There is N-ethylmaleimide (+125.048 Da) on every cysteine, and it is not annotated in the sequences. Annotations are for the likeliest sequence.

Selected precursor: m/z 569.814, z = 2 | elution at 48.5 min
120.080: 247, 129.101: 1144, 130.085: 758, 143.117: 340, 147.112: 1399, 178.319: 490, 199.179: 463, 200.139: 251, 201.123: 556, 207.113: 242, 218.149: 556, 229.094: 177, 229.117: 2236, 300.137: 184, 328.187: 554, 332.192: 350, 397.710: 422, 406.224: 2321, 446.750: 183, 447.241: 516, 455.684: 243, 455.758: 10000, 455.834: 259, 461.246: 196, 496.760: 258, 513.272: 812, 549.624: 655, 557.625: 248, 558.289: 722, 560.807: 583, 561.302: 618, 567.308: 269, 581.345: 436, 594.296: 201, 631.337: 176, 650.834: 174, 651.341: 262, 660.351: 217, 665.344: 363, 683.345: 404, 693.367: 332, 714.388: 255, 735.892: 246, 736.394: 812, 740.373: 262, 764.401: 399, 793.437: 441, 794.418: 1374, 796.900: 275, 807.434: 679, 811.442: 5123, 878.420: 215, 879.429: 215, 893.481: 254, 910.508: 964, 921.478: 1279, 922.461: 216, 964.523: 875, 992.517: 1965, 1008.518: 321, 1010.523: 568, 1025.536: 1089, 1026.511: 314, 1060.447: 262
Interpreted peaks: 129.101 = y1-H2O | 130.085 = y1-NH3 | 147.112 = y1 | 200.139 = y2-H2O | 201.123 = a2 | 218.149 = y2 | 229.117 = b2 | 328.187 = b3 | 332.192 = y3 | 397.710 = y7-NH3 2+ | 406.224 = y7 2+ | 446.750 = y8-H2O 2+ | 447.241 = y8-NH3 2+ | 455.758 = y8 2+ | 461.246 = b8 2+ | 496.760 = b9 2+ | 513.272 = y9 2+ | 558.289 = y5 | 560.807 = precursor-H2O 2+ | 561.302 = precursor-NH3 2+ | 581.345 = b5 | 594.296 = internal-PRPEN | 714.388 = y6 | 793.437 = y7-H2O | 794.418 = y7-NH3 | 807.434 = b7 | 811.442 = y7 | 893.481 = y8-NH3 | 910.508 = y8 | 921.478 = b8 | 964.523 = a9 | 992.517 = b9 | 1008.518 = y9-NH3 | 1025.536 = y9
Proposed peptide: LDVPRPENAK
Certainty: confident, 99%
Formula: C49H83N15O16
Calculated mass: 1137.6142 Da
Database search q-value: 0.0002
Neutral mass: 1137.613 Da
Residues whose order the peaks leave open: P6-E7

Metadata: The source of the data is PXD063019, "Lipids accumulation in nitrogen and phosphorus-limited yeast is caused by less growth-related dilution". Organisms in this study: Yarrowia lipolytica and Rhodotorula toruloides. Recorded for this sample: strain: IFO0880; material: cells; method: label-free data-dependent acquisition, Orbitrap Fusion Lumos. Digested with trypsin. Method used for fragmentation: HCD.